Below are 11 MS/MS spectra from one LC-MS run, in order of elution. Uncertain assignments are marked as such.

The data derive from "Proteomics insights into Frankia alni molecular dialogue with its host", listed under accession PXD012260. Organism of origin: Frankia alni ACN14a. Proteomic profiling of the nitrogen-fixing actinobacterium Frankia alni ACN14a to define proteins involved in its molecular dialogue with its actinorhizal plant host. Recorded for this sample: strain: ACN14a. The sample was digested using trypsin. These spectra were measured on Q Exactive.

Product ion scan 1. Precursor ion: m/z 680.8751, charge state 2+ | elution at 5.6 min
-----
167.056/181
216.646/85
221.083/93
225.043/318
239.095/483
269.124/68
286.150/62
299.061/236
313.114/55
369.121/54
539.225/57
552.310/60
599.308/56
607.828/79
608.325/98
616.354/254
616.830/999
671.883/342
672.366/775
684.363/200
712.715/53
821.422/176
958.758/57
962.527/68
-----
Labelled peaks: none made
Putative peptide: none found
Observed mass: 1359.736 Da

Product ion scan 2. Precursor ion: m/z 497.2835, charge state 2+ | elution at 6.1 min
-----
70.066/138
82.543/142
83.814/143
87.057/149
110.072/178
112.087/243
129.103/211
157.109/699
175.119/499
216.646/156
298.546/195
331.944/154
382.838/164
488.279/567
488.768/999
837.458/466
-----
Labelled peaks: none made
Putative peptide: none found
Observed mass: 992.552 Da

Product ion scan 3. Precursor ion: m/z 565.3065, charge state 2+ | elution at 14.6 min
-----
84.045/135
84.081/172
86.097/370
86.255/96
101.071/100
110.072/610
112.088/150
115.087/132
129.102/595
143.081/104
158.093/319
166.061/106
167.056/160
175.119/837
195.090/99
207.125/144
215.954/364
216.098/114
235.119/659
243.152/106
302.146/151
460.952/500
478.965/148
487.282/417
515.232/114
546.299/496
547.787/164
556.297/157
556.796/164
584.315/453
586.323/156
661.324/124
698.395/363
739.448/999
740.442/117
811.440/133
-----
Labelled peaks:
175.12 y1+ +R
546.30 y6+
661.32 y7+ +D
143.08 b2+ +AA
584.32 b6+
811.44 b9+ +AGV
158.09 y1-NH3+
302.15 y3-NH3+
115.09 a2+
556.30 precursor-H2O++
556.80 precursor-NH3++
86.10 imm(L/I)
112.09 imm(R-NH3)
Putative peptide: AAGRLDAGVSGR (0.90)
Mods: none; Calculated mass: 1128.6000 Da; Bond coverage: 5 of 11; Species: Frankia alni; Observed mass: 1128.598 Da

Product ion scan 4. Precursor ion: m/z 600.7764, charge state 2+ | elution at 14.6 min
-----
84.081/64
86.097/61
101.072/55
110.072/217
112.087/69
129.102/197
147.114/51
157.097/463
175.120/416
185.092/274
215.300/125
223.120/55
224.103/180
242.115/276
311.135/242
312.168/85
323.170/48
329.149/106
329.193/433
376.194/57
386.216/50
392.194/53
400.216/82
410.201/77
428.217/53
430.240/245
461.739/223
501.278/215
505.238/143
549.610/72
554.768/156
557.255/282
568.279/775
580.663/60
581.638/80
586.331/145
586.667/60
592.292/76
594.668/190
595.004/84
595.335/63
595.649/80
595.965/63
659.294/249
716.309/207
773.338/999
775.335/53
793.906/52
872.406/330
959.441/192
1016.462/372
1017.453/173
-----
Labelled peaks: none made
Putative peptide: unknown
Observed mass: 1199.538 Da

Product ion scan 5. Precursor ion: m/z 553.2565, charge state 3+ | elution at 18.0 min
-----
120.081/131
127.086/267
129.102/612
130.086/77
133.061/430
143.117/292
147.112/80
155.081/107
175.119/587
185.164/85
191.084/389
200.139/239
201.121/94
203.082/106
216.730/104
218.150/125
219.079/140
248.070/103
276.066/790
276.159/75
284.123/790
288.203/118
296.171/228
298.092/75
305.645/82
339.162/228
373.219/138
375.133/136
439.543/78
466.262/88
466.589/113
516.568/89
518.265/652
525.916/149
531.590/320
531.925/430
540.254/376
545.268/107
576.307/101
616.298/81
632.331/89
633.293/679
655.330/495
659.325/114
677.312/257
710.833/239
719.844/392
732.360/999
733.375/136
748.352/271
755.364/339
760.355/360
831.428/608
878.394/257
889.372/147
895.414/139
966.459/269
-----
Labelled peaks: none made
Putative peptide: not identified
Observed mass: 1656.748 Da

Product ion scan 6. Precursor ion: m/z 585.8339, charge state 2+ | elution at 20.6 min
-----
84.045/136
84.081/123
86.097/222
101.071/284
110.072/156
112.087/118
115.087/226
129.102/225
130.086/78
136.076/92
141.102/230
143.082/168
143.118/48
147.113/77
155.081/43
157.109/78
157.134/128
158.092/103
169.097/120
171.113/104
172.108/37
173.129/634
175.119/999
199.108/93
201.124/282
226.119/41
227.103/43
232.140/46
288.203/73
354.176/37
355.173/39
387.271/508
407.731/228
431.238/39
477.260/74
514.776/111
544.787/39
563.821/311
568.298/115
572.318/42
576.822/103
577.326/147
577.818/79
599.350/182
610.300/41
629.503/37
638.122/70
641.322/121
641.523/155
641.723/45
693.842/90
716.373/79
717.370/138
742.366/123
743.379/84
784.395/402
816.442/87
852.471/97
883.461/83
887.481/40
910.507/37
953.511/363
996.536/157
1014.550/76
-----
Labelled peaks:
175.12 y1+ +R
288.20 y2+ +L
387.27 y3+ +V
599.35 y5+ +PD
201.12 b2+ +TV
572.32 b6+
784.40 b8+ +PD
883.46 b9+ +V
157.11 y1-H2O+
158.09 y1-NH3+
852.47 y8-NH3+
953.51 y9-NH3+
477.26 y9-NH3++
173.13 a2+
576.82 precursor-H2O++
86.10 imm(L/I)
112.09 imm(R-NH3)
577.33 precursor-H2O++ isotope
Putative peptide: TVTGGRPDVLR (0.85)
Mods: none; Calculated mass: 1169.6517 Da; Bond coverage: 5 of 10; Species: Frankia alni; Observed mass: 1169.653 Da

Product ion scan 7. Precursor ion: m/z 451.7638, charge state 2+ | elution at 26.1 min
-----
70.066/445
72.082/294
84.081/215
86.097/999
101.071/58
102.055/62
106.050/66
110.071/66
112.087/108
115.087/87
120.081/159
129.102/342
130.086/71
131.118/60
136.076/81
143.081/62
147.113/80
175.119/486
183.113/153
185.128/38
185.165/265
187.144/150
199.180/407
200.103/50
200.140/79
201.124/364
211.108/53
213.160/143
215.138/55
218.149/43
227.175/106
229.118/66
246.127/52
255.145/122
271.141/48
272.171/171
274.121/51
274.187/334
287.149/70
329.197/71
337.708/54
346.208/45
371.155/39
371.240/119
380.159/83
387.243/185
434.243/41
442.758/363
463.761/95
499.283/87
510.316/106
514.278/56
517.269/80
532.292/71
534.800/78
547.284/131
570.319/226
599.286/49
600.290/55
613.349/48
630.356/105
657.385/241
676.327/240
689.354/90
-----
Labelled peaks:
175.12 y1+ +R
272.17 y2+ +P
371.24 y3+ +V
337.71 y5++ +FR
387.24 y6++ +V
229.12 b2+ +EV
532.29 b4+ +FR
255.15 y2-NH3+
510.32 y4-NH3+
657.39 y5-NH3+
329.20 y5-NH3++
211.11 b2-H2O+
514.28 b4-H2O+
613.35 b5-H2O+
102.06 a1+
201.12 a2+
442.76 precursor-H2O++
70.07 imm(P)
72.08 imm(V)
112.09 imm(R-NH3)
120.08 imm(F)
Putative peptide: EVFRVPR (0.75)
Observed mass: 901.513 Da

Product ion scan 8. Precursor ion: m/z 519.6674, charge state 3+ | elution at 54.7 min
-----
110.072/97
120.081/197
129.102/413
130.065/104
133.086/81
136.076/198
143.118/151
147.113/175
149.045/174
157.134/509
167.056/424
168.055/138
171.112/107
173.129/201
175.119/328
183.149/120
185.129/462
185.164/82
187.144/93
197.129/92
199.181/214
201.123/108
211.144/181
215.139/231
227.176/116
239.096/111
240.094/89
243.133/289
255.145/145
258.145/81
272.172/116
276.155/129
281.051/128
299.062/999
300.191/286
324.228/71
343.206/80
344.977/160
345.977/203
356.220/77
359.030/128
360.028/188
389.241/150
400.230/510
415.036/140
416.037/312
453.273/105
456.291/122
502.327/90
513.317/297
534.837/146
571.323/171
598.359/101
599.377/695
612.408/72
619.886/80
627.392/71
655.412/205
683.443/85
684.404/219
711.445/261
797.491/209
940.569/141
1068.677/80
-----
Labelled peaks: none made
Putative peptide: not identified
Observed mass: 1555.980 Da

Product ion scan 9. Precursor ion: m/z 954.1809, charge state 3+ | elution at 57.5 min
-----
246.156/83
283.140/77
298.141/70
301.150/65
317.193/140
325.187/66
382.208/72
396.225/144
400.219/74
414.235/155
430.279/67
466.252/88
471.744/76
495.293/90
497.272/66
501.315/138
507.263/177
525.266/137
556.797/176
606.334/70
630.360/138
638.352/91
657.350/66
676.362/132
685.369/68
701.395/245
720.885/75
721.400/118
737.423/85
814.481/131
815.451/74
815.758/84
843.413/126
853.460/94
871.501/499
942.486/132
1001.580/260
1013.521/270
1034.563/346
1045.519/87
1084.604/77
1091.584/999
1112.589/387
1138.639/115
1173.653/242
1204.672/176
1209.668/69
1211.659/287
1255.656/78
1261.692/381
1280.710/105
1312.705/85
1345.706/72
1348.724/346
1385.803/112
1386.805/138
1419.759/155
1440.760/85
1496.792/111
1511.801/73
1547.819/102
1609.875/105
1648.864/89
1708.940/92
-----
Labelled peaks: none made
Putative peptide: not identified
Observed mass: 2859.521 Da

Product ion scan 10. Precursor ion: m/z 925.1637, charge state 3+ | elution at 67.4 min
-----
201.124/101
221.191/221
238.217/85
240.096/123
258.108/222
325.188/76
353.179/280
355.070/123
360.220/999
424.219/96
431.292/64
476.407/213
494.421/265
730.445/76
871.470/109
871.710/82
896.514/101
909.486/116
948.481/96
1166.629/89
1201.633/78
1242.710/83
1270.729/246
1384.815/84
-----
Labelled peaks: none made
Putative peptide: unknown
Observed mass: 2772.469 Da

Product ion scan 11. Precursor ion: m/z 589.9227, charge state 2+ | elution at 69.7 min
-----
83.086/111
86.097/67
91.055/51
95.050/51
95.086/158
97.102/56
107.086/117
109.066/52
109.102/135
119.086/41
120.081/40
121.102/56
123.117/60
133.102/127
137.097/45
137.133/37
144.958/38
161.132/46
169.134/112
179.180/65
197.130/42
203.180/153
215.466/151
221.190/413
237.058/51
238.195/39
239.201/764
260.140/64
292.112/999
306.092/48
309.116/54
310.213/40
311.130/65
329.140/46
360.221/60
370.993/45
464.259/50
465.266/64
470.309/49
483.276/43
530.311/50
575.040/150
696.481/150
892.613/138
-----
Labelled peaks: none made
Putative peptide: unassigned
Observed mass: 1177.831 Da